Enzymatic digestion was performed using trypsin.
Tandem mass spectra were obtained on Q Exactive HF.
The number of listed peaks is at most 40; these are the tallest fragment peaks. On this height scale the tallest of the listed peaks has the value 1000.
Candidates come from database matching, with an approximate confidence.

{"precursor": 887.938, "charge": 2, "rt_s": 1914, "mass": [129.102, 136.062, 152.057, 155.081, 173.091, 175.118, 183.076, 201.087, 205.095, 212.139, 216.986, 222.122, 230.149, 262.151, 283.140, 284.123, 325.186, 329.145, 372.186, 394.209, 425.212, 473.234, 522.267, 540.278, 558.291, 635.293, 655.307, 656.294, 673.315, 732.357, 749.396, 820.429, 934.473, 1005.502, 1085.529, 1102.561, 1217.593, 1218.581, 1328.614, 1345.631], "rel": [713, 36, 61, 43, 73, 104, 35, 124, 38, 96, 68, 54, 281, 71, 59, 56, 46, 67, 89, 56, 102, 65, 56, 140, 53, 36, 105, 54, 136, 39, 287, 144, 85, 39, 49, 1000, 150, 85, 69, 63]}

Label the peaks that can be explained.
175.118 = y(1), 262.151 = y(2), 425.212 = y(3), 749.396 = y(6), 820.429 = y(7), 934.473 = y(8), 1005.502 = y(9), 1102.561 = y(10), 1217.593 = y(11), 1345.631 = y(12), 201.087 = b(2), 558.291 = b(5), 673.315 = b(6), 732.357 = y(6)-NH3, 1085.529 = y(10)-NH3, 1328.614 = y(12)-NH3, 183.076 = b(2)-H2O, 284.123 = b(3)-H2O, 540.278 = b(5)-H2O, 655.307 = b(6)-H2O, 656.294 = b(6)-NH3, 173.091 = a(2), 212.139 = int(TK-H2O), 230.149 = int(TK), 283.140 = int(PAN), 325.186 = int(PNI), 372.186 = int(KQD), 473.234 = int(TKQD)

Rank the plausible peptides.
EATKQDPANAPNIYSR
Assignment confidence: 0.99
Competing matches: -